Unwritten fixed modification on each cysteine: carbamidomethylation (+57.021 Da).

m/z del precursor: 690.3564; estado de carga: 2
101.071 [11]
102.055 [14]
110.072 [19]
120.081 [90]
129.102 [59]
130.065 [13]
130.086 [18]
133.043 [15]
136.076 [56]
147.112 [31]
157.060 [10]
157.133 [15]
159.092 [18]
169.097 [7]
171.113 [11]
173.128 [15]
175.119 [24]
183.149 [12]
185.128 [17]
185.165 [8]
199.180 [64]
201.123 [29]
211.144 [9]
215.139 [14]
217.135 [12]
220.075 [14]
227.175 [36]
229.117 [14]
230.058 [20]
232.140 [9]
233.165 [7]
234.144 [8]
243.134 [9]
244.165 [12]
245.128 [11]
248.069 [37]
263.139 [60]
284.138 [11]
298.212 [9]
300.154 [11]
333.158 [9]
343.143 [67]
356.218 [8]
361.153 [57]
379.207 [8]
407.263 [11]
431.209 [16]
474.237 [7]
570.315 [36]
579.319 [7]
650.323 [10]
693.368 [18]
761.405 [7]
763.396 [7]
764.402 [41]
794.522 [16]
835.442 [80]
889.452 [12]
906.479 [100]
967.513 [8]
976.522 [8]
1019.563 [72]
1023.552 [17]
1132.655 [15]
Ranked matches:
1. CSILAAANSIFGR 0.99
Mods: only the fixed ones
Molecular formula: C59H98N18O18S
Monoisotopic mass: 1378.7027 Da
Precursor error: -3.2 ppm
Bond coverage: 10 of 12
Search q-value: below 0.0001
Species: Nasonia vitripennis
Measured neutral mass: 1378.698 Da
Stretches of unproven order: C1-S2, S9-I10
Interpreted peaks: y1 = 175.119 | y2 = 232.140 | y3 = 379.207 | y5 = 579.319 | y6 = 693.368 | y7 = 764.402 | y8 = 835.442 | y9 = 906.479 | y10 = 1019.563 | y11 = 1132.655 | b2 = 248.069 | b3 = 361.153 | b4 = 474.237 | y9-NH3 = 889.452 | b2-H2O = 230.058 | b3-H2O = 343.143 | a1 = 133.043 | a2 = 220.075 | a3 = 333.158 | int LA-CO = 157.133 | int SI-CO = 173.128 | int LA = 185.128 | int IL-CO = 199.180 | int SI = 201.123 | int IL = 227.175 | int ILA = 298.212 | imm(F) = 120.081

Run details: Sampled organism(s): Nasonia vitripennis. Cleavage enzyme: trypsin. The instrument was Q Exactive HF.